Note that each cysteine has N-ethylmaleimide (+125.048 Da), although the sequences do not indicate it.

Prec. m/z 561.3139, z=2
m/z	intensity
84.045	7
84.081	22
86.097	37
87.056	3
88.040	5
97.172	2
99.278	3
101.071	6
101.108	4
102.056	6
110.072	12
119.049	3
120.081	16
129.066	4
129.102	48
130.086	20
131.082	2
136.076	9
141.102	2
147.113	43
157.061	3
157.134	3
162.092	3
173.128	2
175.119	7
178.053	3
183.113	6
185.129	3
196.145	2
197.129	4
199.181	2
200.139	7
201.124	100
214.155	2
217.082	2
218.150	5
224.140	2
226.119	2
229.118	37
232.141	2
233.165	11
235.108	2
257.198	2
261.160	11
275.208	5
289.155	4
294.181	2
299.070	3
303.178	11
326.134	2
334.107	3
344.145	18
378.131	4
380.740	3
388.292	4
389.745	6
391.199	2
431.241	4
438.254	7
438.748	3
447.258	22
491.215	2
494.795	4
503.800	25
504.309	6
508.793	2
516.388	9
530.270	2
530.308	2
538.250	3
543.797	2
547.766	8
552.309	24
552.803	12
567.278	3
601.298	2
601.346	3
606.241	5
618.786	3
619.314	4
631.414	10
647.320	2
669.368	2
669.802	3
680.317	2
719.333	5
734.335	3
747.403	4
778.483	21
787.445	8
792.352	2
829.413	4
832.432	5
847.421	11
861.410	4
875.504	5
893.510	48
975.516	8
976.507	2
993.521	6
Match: DLDFDKLKK
Probability correct: 0.99
Next best: none in contention
Theoretical neutral mass: 1120.6128 Da | Precursor mass error: +0.4 ppm | Explained intensity: 70%
Annotation: 201.124: a2, 129.102: y1-18, 893.510: y7, 147.113: y1, 86.097: L/I immonium, 229.118: b2, 503.800: y8(2+), 552.309: precursor-18(2+), 84.081: K-17 immonium, 447.258: y7(2+), 778.483: y6, 130.086: y1-17, 344.145: b3, 120.081: F immonium, 552.803: precursor-17(2+), 847.421: b7, 631.414: y5, 516.388: y4, 975.516: b8, 438.254: y7-18(2+), 389.745: y6(2+), 875.504: y7-18, 88.040: a1, 275.208: y2, 606.241: b5, 388.292: y3, 101.108: K immonium, 378.131: internal DFD, 494.795: y8-18(2+), 829.413: b7-18, 380.740: y6-18(2+), 734.335: b6, 438.748: y7-17(2+), 491.215: b4, 257.198: y2-18, 326.134: b3-18, 391.199: internal FDK

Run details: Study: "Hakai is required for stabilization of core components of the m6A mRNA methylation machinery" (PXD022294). Organism of origin: Drosophila melanogaster. Experimental condition: strain: S2R+; material: cells; genotype: control knockdown (lacZ dsRNA). Proteins were cut into peptides with trypsin. Instrument and fragmentation method: Q Exactive Plus, HCD.